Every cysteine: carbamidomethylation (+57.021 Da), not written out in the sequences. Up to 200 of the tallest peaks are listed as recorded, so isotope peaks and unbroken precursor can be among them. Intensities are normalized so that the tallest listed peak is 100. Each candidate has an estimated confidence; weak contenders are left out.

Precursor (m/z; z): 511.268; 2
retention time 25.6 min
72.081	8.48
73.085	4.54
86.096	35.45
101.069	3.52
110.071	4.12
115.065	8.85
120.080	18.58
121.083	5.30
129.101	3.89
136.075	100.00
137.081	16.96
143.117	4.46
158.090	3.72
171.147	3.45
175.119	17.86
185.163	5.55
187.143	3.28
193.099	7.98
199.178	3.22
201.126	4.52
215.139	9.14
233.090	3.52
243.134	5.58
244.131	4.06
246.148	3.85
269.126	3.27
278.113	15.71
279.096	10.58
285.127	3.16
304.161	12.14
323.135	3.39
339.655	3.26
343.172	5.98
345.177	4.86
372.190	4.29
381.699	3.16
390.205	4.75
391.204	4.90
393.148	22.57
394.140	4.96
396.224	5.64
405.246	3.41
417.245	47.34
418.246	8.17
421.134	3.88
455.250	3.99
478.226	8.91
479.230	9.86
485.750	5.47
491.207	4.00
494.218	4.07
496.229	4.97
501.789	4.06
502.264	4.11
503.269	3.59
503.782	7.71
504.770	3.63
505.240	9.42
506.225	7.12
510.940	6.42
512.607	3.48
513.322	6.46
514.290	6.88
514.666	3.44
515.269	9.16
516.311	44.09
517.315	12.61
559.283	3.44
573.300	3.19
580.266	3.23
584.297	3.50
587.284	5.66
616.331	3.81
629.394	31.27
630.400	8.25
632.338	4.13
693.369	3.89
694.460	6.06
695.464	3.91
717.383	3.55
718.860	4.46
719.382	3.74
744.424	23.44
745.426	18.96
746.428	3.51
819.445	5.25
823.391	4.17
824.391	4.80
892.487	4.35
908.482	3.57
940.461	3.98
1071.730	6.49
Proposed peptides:
1. GGYDLVLER, confident, 99%
PTMs: none | Molecular formula: C45H72N12O15 | Explained intensity: 55% | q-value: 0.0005 | Measured neutral mass: 1020.521 Da | Residues whose order the peaks leave open: G1-Y3
Fragment ions: 175.119 is y1, 304.161 is y2, 417.245 is y3, 516.311 is y4, 629.394 is y5, 744.424 is y6, 278.113 is b3, 506.225 is b5, 158.090 is y1-NH3, 587.284 is b6-H2O, 478.226 is a5, 502.264 is precursor-H2O++, 215.139 is int(LE-CO), 243.134 is int(LE), 279.096 is int(YD), 72.081 is Imm-V, 86.096 is Imm-L/I, 136.075 is Imm-Y, 418.246 is y3 isotope, 517.315 is y4 isotope, 630.400 is y5 isotope, 745.426 is y6 isotope, 746.428 is y6 2nd isotope

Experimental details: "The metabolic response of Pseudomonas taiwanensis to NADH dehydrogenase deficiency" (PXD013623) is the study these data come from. In terms of species, the sample is from Pseudomonas taiwanensis. The sample: strain: VLB120; material: cells. Proteolytic enzyme: trypsin. The peptides were measured on 6550 iFunnel Q-TOF LC/MS.